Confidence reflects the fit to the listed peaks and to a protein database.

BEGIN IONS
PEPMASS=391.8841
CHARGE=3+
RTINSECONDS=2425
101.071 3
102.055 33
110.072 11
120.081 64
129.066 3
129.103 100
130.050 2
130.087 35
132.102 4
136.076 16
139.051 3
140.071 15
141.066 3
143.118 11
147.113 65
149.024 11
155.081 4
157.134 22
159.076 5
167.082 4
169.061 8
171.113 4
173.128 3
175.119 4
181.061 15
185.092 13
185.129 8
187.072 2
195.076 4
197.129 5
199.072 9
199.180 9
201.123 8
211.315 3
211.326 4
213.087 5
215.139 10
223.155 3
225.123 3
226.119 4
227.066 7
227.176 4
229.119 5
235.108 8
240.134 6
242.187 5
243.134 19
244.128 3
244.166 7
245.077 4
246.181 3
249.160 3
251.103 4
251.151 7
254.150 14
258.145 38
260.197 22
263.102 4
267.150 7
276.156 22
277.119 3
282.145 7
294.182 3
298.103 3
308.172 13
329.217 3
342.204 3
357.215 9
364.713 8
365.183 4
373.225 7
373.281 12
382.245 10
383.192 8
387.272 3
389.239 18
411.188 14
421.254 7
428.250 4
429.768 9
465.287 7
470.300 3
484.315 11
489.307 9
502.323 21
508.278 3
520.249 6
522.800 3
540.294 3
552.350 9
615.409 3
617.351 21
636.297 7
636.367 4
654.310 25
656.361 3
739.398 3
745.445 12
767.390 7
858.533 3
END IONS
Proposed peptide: EDALKDLIEK
Estimated probability: 0.99
Chemical formula: C51H88N12O19
Calculated mass: 1172.6289 Da
Share of listed intensity explained: 48%
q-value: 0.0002
From protein: Endoplasmin-like (LOC116304863, A0A6P8IX34)
Neutral mass: 1172.630 Da
Order taken from the database: none
Identified fragments: a1 at 102.055, y1-H2O at 129.103, y1-NH3 at 130.087, y1 at 147.113, b2-H2O at 227.066, b2 at 245.077, y2-H2O at 258.145, y2 at 276.156, b3-H2O at 298.103, int(DLI) at 342.204, int(LKD) at 357.215, y6-NH3++ at 364.713, y6++ at 373.225, y3 at 389.239, b4-H2O at 411.188, y7-NH3++ at 421.254, int(DALK) at 428.250, y7++ at 429.768, y8++ at 465.287, int(LKDL) at 470.300, y4-H2O at 484.315, y4 at 502.323, y9++ at 522.800, y5 at 617.351, b6-H2O at 654.310, y6 at 745.445, b7-H2O at 767.390, y7 at 858.533

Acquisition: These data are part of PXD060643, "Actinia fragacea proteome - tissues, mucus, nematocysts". Organism(s): Actinia fragacea. Conditions of this sample: extract: SDT buffer protein extract, trypsin digest. Proteins were subjected to digestion with trypsin. Instrument: Q Exactive HF, HCD.